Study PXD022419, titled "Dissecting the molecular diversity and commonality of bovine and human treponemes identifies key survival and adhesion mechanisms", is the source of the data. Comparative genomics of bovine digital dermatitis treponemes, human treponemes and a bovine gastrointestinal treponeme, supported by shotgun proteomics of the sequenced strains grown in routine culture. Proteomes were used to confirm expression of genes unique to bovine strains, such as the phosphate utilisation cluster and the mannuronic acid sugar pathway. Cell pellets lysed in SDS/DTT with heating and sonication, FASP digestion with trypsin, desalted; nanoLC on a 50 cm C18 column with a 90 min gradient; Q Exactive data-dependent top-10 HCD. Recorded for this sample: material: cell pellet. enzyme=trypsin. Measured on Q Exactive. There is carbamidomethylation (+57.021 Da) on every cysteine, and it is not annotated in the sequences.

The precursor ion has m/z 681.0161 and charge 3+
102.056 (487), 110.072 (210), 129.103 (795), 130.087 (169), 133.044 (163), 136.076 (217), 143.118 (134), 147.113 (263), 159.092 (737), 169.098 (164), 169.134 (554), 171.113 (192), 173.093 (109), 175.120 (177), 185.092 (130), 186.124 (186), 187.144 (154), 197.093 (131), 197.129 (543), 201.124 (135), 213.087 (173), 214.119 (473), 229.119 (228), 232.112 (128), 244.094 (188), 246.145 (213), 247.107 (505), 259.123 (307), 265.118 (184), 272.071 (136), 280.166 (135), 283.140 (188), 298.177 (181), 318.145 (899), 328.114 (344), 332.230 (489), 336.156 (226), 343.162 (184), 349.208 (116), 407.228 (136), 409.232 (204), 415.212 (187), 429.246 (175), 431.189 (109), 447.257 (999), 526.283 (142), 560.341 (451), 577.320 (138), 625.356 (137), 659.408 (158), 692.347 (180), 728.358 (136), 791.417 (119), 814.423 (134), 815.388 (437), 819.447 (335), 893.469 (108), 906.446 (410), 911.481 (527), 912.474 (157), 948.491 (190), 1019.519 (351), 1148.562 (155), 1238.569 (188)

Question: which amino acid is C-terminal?
K, that is, lysine.

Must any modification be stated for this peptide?
Yes. To be listed: deamidation on N16.

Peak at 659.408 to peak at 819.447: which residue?
Difference 160.039, in line with cysteine (C) with carbamidomethylation (residue mass 160.031).

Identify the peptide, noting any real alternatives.
VPVTLDGPNEAECVIN[Deamidated]GKK (confidence 98%)

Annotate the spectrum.
447.257 → y4
129.103 → y1-H2O
169.134 → a2
197.129 → b2
332.230 → y3
102.056 → E immonium
560.341 → y5
1019.519 → y9
819.447 → y7
147.113 → y1
948.491 → y8
298.177 → int PVT
429.246 → y4-H2O
130.087 → y1-NH3
133.044 → C(cam) immonium
659.408 → y6
1148.562 → y10
625.356 → b6
280.166 → int PVT-H2O
893.469 → b9